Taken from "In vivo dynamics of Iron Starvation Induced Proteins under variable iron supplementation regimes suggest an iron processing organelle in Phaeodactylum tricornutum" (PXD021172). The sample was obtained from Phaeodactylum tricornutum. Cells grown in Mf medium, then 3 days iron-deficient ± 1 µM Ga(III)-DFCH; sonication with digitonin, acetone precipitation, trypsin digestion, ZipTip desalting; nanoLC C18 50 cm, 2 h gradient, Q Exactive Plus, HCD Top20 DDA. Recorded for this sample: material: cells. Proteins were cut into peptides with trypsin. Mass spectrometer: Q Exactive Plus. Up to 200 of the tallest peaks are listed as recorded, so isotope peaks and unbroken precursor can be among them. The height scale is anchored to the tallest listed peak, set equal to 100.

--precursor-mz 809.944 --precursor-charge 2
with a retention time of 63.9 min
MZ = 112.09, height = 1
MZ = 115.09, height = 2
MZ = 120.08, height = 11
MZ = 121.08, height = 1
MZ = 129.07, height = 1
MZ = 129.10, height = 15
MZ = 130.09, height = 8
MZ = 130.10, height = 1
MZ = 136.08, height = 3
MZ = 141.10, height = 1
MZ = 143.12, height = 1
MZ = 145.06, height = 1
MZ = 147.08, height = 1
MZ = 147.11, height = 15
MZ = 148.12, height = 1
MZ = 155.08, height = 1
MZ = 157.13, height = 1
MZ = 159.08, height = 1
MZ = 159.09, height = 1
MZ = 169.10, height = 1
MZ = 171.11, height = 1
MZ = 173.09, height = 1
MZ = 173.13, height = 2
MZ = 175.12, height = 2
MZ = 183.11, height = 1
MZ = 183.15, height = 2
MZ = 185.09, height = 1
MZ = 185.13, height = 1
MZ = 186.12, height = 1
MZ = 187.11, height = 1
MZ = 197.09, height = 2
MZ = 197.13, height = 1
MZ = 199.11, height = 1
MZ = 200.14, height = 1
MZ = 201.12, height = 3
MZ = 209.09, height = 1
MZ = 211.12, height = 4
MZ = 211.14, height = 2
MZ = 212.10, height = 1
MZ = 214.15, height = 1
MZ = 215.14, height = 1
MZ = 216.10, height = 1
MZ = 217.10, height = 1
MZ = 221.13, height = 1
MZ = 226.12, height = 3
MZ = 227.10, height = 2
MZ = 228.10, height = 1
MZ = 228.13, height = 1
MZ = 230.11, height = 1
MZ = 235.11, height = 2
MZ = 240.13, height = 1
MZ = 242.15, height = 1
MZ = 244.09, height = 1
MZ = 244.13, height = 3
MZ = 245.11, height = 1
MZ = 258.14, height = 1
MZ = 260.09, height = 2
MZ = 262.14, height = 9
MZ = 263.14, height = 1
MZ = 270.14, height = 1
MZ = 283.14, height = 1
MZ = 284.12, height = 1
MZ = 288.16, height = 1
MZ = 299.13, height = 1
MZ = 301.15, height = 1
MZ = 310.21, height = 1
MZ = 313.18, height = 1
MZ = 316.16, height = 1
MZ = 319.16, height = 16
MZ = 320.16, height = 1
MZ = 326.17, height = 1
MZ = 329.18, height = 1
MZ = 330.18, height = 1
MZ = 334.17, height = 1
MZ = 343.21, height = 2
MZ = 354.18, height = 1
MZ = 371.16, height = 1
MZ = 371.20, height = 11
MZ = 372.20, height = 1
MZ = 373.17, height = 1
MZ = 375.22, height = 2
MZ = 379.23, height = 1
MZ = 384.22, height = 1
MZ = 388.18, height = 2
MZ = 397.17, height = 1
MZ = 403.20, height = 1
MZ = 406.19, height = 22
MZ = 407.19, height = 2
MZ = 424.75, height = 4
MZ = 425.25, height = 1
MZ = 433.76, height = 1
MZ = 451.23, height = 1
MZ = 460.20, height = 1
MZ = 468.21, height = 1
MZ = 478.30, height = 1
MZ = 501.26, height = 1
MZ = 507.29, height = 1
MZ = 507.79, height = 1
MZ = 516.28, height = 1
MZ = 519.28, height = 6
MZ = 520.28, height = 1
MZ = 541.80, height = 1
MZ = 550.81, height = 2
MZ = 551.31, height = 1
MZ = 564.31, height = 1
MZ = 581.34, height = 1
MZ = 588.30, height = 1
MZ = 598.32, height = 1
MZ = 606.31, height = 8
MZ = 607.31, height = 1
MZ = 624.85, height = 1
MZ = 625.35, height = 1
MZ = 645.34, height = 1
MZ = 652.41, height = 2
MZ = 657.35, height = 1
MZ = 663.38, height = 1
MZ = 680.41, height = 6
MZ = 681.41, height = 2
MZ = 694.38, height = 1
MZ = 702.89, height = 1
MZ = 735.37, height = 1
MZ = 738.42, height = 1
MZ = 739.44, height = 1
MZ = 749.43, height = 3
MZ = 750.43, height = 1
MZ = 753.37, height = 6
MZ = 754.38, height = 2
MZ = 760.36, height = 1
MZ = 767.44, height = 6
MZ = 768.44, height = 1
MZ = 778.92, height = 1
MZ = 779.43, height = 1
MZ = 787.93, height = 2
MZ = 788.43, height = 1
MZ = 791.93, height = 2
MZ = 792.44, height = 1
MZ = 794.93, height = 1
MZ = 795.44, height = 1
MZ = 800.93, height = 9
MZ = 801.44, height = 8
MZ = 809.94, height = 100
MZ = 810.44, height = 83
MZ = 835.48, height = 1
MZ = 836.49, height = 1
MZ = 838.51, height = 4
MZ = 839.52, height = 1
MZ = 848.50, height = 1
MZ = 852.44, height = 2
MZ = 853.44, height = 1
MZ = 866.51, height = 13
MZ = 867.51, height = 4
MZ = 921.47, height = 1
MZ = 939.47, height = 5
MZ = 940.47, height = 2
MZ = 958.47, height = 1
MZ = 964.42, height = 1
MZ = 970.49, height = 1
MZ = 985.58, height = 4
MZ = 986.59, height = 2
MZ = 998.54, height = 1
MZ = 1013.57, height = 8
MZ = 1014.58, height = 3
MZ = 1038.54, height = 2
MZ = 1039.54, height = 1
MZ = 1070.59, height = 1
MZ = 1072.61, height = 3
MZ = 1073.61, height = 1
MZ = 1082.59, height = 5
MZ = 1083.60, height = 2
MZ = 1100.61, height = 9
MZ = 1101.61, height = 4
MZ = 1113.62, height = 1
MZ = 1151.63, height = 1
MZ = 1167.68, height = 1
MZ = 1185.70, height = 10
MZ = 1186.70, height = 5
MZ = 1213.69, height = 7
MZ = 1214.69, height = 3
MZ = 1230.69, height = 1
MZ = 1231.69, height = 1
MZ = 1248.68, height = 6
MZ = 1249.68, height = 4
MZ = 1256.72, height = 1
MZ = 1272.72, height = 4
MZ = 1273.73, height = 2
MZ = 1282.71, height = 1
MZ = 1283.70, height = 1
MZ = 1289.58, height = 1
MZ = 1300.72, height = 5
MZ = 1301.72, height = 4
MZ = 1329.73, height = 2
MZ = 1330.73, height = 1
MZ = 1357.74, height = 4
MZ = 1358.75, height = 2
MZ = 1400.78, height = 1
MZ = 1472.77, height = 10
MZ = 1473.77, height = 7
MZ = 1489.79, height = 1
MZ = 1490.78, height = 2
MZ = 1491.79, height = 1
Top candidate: (ac)-TARPLVSVFSLSGDK
Confidence: near certain, 99%
Competing matches: none
Modified residues: acetylation on the N-terminus
Elemental formula: C72H119N19O23
Calculated mass: 1617.8726 Da
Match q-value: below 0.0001
Annotation: 112.09 [immonium R-NH3], 120.08 [immonium F], 121.08 [immonium F 13C], 129.10 [y1-H2O], 130.09 [y1-NH3], 130.10 [y1-H2O 13C], 145.06 [internal SG], 147.11 [y1], 148.12 [y1 13C], 173.13 [internal SL-CO], 183.11 [internal SL-H2O], 183.15 [internal PL-CO], 187.11 [a2], 197.09 [b2-H2O], 201.12 [internal SL], 211.14 [internal PL], 217.10 [internal FS-H2O], 235.11 [internal FS], 240.13 [internal LSG-H2O], 244.13 [y2-H2O], 245.11 [y2-NH3], 258.14 [internal LSG], 260.09 [internal SGD], 262.14 [y2], 263.14 [y2 13C], 270.14 [internal SLS-H2O], 288.16 [internal SLS], 301.15 [y3-H2O], 310.21 [internal PLV], 316.16 [internal SVF-H2O], 319.16 [y3], 320.16 [y3 13C], 334.17 [internal SVF], 343.21 [a3], 354.18 [b3-NH3], 371.20 [b3], 372.20 [b3 13C], 373.17 [internal LSGD], 375.22 [b7-H2O²⁺], 384.22 [b7²⁺], 388.18 [y4-H2O], 406.19 [y4], 407.19 [y4 13C], 424.75 [b8-H2O²⁺], 425.25 [b8-H2O²⁺ 13C], 433.76 [b8²⁺], 451.23 [b4-NH3], 501.26 [y5-H2O], 507.29 [b9²⁺], 507.79 [b9²⁺ 13C], 519.28 [y5], 520.28 [y5 13C], 541.80 [b10-H2O²⁺], 550.81 [b10²⁺], 551.31 [b10²⁺ 13C], 564.31 [b5-NH3], 581.34 [b5], 588.30 [y6-H2O], 606.31 [y6], 607.31 [y6 13C], 624.85 [y12²⁺], 625.35 [y12²⁺ 13C], 652.41 [a6], 663.38 [b6-NH3], 680.41 [b6], 681.41 [b6 13C], 694.38 [y13-NH3²⁺], 702.89 [y13²⁺], 738.42 [y14²⁺], 739.44 [a7], 749.43 [b7-H2O], 750.43 [b7-H2O 13C], 753.37 [y7], 754.38 [y7 13C], 767.44 [b7], 768.44 [b7 13C], 800.93 [precursor-H2O²⁺], 801.44 [precursor-H2O²⁺ 13C], 809.94 [precursor²⁺], 810.44 [precursor²⁺ 13C], 838.51 [a8], 839.52 [a8 13C], 848.50 [b8-H2O], 852.44 [y8], 866.51 [b8], 867.51 [b8 13C], 921.47 [y9-H2O], 939.47 [y9], 940.47 [y9 13C], 985.58 [a9], 986.59 [a9 13C], 1013.57 [b9], 1014.58 [b9 13C], 1038.54 [y10], 1039.54 [y10 13C], 1072.61 [a10], 1073.61 [a10 13C], 1082.59 [b10-H2O], 1083.60 [b10-H2O 13C], 1100.61 [b10], 1101.61 [b10 13C], 1151.63 [y11], 1185.70 [a11], 1186.70 [a11 13C], 1213.69 [b11], 1214.69 [b11 13C], 1248.68 [y12], 1249.68 [y12 13C], 1272.72 [a12], 1273.73 [a12 13C], 1282.71 [b12-H2O], 1300.72 [b12], 1301.72 [b12 13C], 1357.74 [b13], 1358.75 [b13 13C], 1472.77 [b14], 1473.77 [b14 13C]